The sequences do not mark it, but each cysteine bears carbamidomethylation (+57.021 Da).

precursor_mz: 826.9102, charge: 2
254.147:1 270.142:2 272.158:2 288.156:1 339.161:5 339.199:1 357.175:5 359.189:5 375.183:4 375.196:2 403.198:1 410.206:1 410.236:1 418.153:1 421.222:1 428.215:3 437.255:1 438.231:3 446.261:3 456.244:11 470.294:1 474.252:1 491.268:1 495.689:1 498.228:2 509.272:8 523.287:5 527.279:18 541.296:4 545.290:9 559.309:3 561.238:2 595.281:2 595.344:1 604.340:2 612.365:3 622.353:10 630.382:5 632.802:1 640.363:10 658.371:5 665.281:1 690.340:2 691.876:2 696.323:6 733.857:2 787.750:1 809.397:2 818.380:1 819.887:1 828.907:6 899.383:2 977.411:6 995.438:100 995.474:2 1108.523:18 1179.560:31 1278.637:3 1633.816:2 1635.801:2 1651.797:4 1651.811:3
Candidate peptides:
  SVSTVALPSDTGYNNK (99%)
Modifications: none; Monoisotopic mass: 1651.8053 Da; Precursor mass error: +0.3 ppm; Matched intensity: 71%; Bonds covered: 9 of 15; Observed mass: 1651.806 Da
Fragment matches:
254.147:1[int(TVA-H2O)] 270.142:2[int(VST-H2O)] 272.158:2[int(TVA)] 288.156:1[int(VST)] 339.161:5[?] 339.199:1[?] 357.175:5[b4-H2O] 359.189:5[int(STVA)] 375.183:4[b4] 375.196:2[y3] 403.198:1[?] 410.206:1[?] 410.236:1[?] 418.153:1[?] 421.222:1[?] 428.215:3[?] 437.255:1[?] 438.231:3[?] 446.261:3[a5] 456.244:11[b5-H2O] 470.294:1[?] 474.252:1[b5] 491.268:1[?] 495.689:1[?] 498.228:2[y9(2+)] 509.272:8[?] 523.287:5[?] 527.279:18[b6-H2O] 541.296:4[?] 545.290:9[b6] 559.309:3[?] 561.238:2[?] 595.281:2[y5] 595.344:1[?] 604.340:2[?] 612.365:3[?] 622.353:10[?] 630.382:5[a7] 632.802:1[?] 640.363:10[b7-H2O] 658.371:5[b7] 665.281:1[?] 690.340:2[y13(2+)] 691.876:2[?] 696.323:6[y6] 733.857:2[y14(2+)] 787.750:1[?] 809.397:2[?] 818.380:1[?] 819.887:1[?] 828.907:6[?] 899.383:2[?] 977.411:6[?] 995.438:100[y9] 995.474:2[?] 1108.523:18[y10] 1179.560:31[y11] 1278.637:3[?] 1633.816:2[?] 1635.801:2[?] 1651.797:4[?] 1651.811:3[?]

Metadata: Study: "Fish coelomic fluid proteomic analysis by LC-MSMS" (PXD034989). Protease used: trypsin. Mass spectrometer: timsTOF Pro.